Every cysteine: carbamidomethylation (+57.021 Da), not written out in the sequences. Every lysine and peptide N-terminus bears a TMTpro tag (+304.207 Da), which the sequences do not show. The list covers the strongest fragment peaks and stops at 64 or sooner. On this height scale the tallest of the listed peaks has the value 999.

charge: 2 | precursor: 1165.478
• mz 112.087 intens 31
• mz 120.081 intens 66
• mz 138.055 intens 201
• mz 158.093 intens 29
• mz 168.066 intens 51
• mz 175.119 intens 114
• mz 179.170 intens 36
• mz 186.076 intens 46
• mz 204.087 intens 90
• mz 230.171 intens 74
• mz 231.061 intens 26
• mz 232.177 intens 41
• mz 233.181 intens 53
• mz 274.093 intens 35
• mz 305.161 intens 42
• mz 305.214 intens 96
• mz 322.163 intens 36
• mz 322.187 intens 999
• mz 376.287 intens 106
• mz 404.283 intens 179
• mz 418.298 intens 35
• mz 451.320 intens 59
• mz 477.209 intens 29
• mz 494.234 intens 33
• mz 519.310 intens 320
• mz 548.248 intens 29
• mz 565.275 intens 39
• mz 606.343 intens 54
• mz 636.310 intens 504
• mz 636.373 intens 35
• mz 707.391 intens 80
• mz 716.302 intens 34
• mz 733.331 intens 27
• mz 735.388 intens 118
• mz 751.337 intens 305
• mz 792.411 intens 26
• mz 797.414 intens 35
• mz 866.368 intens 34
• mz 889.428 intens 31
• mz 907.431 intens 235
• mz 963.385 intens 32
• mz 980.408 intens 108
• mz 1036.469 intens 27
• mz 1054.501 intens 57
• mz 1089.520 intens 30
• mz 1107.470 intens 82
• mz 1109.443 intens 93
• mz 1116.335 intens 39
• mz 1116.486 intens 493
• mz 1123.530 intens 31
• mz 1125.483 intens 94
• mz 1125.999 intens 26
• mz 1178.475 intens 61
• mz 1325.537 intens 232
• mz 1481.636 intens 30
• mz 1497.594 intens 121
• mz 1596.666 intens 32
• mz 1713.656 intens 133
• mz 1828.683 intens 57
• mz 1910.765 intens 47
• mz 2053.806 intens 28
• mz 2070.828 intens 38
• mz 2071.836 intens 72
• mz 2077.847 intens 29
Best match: VDSEGDFS(ph)ENDDAAGDFR
Confidence: firm, 99%
Also possible: none in contention
PTMs: phosphorylation on S8; Molecular formula: C87[13C]7H138N23[15N]2O42P; Calculated monoisotopic mass: 2328.9344 Da; Explained intensity: 79%; Cleavages seen: 16 of 17; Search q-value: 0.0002; Organism: Homo sapiens; Observed mass: 2328.941 Da; Residues the ladder does not order: G15-D16
Peak assignments: imm. R-NH3 = 112.087, imm. F = 120.081, y1-NH3 = 158.093, y1 = 175.119, int(DD) = 231.061, y2-NH3 = 305.161, whole tag = 305.214, y2 = 322.187, a1 = 376.287, b1 = 404.283, y4-NH3 = 477.209, y4 = 494.234, b2 = 519.310, y5-NH3 = 548.248, y5 = 565.275, b3 = 606.343, y6 = 636.310, a4 = 707.391, y7-H2O = 733.331, b4 = 735.388, y7 = 751.337, b5 = 792.411, y8 = 866.368, b6-H2O = 889.428, b6 = 907.431, y9-NH3 = 963.385, y9 = 980.408, b7 = 1054.501, y10 = 1109.443, precursor-H3PO4(2+) = 1116.486, b8-H3PO4 = 1123.530, y11-H3PO4 = 1178.475, y12-H3PO4 = 1325.537, b11-H3PO4 = 1481.636, y14-H3PO4 = 1497.594, b12-H3PO4 = 1596.666, y16-H3PO4 = 1713.656, y17-H3PO4 = 1828.683

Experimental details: Organism of origin: Homo sapiens. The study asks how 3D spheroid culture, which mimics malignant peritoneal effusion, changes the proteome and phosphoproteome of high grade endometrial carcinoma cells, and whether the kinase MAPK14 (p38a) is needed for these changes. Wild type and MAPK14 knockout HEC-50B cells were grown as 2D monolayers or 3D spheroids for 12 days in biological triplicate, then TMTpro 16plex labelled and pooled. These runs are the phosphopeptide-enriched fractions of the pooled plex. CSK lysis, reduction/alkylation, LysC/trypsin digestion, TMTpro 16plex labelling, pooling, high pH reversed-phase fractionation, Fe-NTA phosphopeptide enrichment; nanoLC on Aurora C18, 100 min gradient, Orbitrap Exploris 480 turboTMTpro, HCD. Sample details: strain: HEC-50B; material: cells; time: 12 days culture; extract: phosphopeptides (Fe-NTA enrichment); mixed conditions: wild type and MAPK14 knockout, 2D monolayer and 3D spheroid; fraction: 1. The proteins were cleaved with trypsin. These are HCD spectra acquired on Orbitrap Exploris 480.